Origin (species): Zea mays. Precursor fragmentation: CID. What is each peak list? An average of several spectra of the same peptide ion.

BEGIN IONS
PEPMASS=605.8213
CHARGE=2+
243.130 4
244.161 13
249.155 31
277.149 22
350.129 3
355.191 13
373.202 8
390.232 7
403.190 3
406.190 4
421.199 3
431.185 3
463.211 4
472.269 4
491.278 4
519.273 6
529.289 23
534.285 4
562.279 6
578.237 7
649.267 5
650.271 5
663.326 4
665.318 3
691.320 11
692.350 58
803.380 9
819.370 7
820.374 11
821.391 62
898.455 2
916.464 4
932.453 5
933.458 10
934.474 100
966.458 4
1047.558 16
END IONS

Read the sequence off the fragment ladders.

Precursor neutral mass is 1209.628 Da (m/z 605.8213, charge state 2+).

The y ladder begins at 19.018 (water plus a proton) and is read from the C-terminus:
y2 244.161: +225.143 = perhaps K + P (order unknown)
y3 373.202: +129.041 = E
y4 472.269: +99.067 = V
y5 529.289: +57.020 = G
y6 692.350: +163.061 = Y
y7 821.391: +129.041 = E
y8 934.474: +113.083 = L/I
y9 1047.558: +113.084 = L/I
From the last y ion to the whole peptide (MH+): 163.08 = Y

The b series goes from the N-terminus, and its starting value is a proton (1.007):
b2 277.149: +276.142 = perhaps L/I + Y (order unknown)
b3 390.232: +113.083 = L/I
b4 519.273: +129.041 = E

Partial sequence: YLLEYGVE<225.143>. Read L as L or I.

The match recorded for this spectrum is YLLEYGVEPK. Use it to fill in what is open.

225.143 = PK (calculated 225.148)
The peptide's calculated mass is 1209.628 Da.

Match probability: 0.99
Annotated peaks:
243.13	internal LE
244.16	y2
249.16	a2
277.15	b2
350.13	internal EYG
355.19	y3-H2O
373.20	y3
390.23	b3
406.19	internal LEY
463.21	internal LEYG
472.27	y4
491.28	a4
519.27	b4
529.29	y5
692.35	y6
803.38	y7-H2O
821.39	y7
916.46	y8-H2O
934.47	y8
1047.56	y9